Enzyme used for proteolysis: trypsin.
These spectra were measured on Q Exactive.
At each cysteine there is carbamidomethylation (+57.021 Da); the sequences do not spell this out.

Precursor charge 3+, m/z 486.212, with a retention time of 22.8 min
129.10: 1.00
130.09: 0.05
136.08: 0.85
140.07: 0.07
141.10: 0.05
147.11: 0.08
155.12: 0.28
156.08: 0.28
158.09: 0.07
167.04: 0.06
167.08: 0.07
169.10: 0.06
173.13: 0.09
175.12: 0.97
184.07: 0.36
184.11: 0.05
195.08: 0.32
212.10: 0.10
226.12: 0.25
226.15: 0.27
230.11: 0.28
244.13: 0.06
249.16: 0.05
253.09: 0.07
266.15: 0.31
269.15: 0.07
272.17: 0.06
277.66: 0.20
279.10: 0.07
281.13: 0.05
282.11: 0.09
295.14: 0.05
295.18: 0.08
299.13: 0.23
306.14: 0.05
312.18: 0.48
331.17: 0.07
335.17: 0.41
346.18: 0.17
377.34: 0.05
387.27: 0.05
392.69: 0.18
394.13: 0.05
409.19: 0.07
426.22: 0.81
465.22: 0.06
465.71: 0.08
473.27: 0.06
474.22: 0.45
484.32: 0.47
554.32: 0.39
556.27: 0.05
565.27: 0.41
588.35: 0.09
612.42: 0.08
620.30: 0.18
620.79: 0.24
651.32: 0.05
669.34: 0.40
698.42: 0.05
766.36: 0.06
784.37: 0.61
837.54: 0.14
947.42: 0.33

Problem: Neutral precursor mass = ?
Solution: Neutral mass = 3 × (m/z − 1.00728) = 1455.614 Da.

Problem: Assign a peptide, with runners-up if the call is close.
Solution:
1. TQS[+79.9663]IYDDKNHR	near certain, 99%

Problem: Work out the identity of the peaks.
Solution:
m/z 175.12: y1
m/z 312.18: y2
m/z 426.22: y3
m/z 554.32: y4
m/z 277.66: y4^2
m/z 669.34: y5
m/z 335.17: y5^2
m/z 784.37: y6
m/z 392.69: y6^2
m/z 474.22: y7^2
m/z 230.11: b2
m/z 158.09: y1-NH3
m/z 409.19: y3-NH3
m/z 269.15: y4-NH3^2
m/z 766.36: y6-H2O
m/z 465.71: y7-NH3^2
m/z 565.27: y9-H3PO4^2
m/z 212.10: b2-H2O
m/z 299.13: b3-H3PO4
m/z 244.13: internal DK
m/z 279.10: internal YD
m/z 394.13: internal YDD
m/z 136.08: Imm-Y

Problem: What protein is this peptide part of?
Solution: Excitatory amino acid transporter 2 (Slc1a2, P43006), residues 518 to 528; it is shared, with other genes numbering 1.

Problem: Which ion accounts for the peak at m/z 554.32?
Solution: The peak at m/z 554.32 is the ion y4, which here means the last 4 residues (KNHR), charge 1+.

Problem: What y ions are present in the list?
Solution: y1, y2, y3, y4, y5, y6 and y7.